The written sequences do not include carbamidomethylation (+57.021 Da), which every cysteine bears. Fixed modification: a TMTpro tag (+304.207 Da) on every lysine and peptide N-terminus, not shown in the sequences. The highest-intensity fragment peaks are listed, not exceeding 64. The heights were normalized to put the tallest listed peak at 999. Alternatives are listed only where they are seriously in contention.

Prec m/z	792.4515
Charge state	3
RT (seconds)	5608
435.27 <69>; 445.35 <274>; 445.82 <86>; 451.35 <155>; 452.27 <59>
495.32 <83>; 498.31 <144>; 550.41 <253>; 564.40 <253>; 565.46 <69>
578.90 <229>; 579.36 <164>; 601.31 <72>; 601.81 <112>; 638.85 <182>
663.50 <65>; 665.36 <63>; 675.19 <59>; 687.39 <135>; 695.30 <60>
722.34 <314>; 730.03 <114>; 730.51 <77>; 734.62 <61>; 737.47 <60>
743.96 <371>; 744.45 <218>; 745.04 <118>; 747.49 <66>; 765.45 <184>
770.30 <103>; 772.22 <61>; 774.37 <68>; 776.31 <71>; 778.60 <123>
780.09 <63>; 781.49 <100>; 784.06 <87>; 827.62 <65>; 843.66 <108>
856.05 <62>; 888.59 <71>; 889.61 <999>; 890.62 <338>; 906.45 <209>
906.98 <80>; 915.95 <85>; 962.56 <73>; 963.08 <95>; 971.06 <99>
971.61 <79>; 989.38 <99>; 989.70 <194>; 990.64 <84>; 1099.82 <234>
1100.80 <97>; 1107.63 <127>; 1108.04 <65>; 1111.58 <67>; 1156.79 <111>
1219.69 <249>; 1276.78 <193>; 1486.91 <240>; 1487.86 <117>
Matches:
#1 SQAMPAVTEGPIPEVLK [99%]
Elemental formula: C94[13C]14H181N21[15N]4O31S
Calculated mass: 2374.3427 Da
Error: -4.2 ppm
Explained intensity: 57%
Bond coverage: 9 of 16
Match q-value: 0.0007
Measured neutral mass: 2374.333 Da
Cleavage: one end was not made by the enzyme
Stretches of unproven order: S1-M4, P5-V7, T8-E9, P13-E14
Labelled peaks: 445.35 is y5^2, 451.35 is y1, 452.27 is y1 isotope, 495.32 is b7^2, 550.41 is y7^2, 564.40 is y2, 565.46 is y2 isotope, 578.90 is y8^2, 601.31 is b9-18^2, 638.85 is b10^2, 663.50 is y3, 687.39 is b11^2, 722.34 is b4, 734.62 is y11-18^2, 827.62 is y13^2, 889.61 is y5, 906.45 is b15^2, 963.08 is b16^2, 971.61 is b7-18, 989.70 is b7, 990.64 is b7 isotope, 1099.82 is y7, 1100.80 is y7 isotope, 1156.79 is y8, 1219.69 is b9, 1276.78 is b10, 1486.91 is b12, 1487.86 is b12 isotope

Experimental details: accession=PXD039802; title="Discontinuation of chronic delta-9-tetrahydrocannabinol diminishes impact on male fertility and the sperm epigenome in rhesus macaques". In terms of species, the sample is from Macaca mulatta. Cleaved with trypsin. Run on Orbitrap Fusion. Fragment tolerance: 0.5 m/z.